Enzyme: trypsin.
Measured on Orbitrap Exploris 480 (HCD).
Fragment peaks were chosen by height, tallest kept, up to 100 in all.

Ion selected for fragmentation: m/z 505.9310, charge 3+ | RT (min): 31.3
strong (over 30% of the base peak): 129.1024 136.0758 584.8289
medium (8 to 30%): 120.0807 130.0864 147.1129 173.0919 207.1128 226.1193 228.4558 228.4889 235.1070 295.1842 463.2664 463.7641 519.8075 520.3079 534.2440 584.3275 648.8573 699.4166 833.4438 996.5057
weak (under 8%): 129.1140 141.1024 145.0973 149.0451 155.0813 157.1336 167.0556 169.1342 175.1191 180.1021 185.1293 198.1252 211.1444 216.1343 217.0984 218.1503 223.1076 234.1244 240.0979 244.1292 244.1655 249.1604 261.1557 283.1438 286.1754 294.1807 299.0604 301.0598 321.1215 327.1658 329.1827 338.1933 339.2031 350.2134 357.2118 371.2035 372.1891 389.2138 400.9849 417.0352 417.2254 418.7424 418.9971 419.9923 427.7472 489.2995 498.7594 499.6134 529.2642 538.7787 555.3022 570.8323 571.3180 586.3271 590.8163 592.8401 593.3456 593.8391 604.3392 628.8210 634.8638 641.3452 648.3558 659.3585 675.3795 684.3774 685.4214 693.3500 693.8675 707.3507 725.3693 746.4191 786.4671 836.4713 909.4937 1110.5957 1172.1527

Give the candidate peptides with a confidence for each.
- YATALYSAASKQNK - secure, 99%

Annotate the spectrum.
129.1024 y(1)-H2O, 130.0864 y(1)-NH3, 136.0758 imm Y, 147.1129 y(1), 207.1128 a(2), 217.0984 b(2)-H2O, 235.1070 b(2), 244.1292 y(2)-NH3, 261.1557 y(2), 286.1754 TAL internal, 329.1827 y(6)-H2O²⁺, 338.1933 y(6)²⁺, 357.2118 ATAL internal, 371.2035 y(3)-H2O, 372.1891 y(3)-NH3, 389.2138 y(3), 417.2254 y(8)²⁺, 498.7594 y(9)²⁺, 555.3022 y(10)²⁺, 586.3271 y(5)-H2O, 590.8163 y(11)²⁺, 604.3392 y(5), 641.3452 y(12)²⁺, 675.3795 y(6), 746.4191 y(7), 833.4438 y(8), 996.5057 y(9)

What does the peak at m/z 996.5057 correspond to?
It is y(9) at m/z 996.5057: the last 9 residues (YSAASKQNK), charge 1+.

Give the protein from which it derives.
ATP synthase peripheral stalk subunit OSCP, mitochondrial (ATP5PO, P48047), residues 41 to 54.

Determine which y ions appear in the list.
y1, y2, y3, y5, y6, y7, y8, y9, y10, y11 and y12.